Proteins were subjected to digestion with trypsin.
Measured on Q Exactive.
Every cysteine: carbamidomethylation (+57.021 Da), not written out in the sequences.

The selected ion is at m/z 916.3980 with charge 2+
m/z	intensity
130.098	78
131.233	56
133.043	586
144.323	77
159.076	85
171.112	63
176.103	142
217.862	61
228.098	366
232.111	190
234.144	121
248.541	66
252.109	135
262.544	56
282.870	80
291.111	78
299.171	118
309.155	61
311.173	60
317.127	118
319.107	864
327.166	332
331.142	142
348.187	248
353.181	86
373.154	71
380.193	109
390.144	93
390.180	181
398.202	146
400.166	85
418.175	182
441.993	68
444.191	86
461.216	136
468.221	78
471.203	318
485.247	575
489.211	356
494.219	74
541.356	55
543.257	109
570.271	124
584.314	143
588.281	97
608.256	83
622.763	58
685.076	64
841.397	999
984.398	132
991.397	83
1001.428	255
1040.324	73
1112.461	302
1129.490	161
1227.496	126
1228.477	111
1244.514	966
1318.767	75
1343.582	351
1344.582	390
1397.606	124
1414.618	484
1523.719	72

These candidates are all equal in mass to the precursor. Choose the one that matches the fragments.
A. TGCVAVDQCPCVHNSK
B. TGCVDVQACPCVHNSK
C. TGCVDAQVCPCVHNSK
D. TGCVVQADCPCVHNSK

Result: A, TGCVAVDQCPCVHNSK. b and y ions matched in the spectrum: 17 for A, 11 for B, 11 for C and 11 for D.

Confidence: high
Annotation: 234.144: y2 | 348.187: y3 | 485.247: y4 | 584.314: y5 | 841.397: y7 | 1001.428: y8 | 1129.490: y9 | 1244.514: y10 | 622.763: y10^2+ | 1343.582: y11 | 1414.618: y12 | 159.076: b2 | 319.107: b3 | 418.175: b4 | 489.211: b5 | 588.281: b6 | 991.397: b9 | 468.221: y4-NH3 | 984.398: y8-NH3 | 1112.461: y9-NH3 | 1227.496: y10-NH3 | 400.166: b4-H2O | 471.203: b5-H2O | 570.271: b6-H2O | 291.111: a3 | 390.180: a4 | 461.216: a5 | 171.112: int(VA) | 252.109: int(HN) | 317.127: int(GCV) | 331.142: int(CVA) | 494.219: int(PCVH) | 608.256: int(PCVHN) | 133.043: immonium C(cam) | 1344.582: y11 13C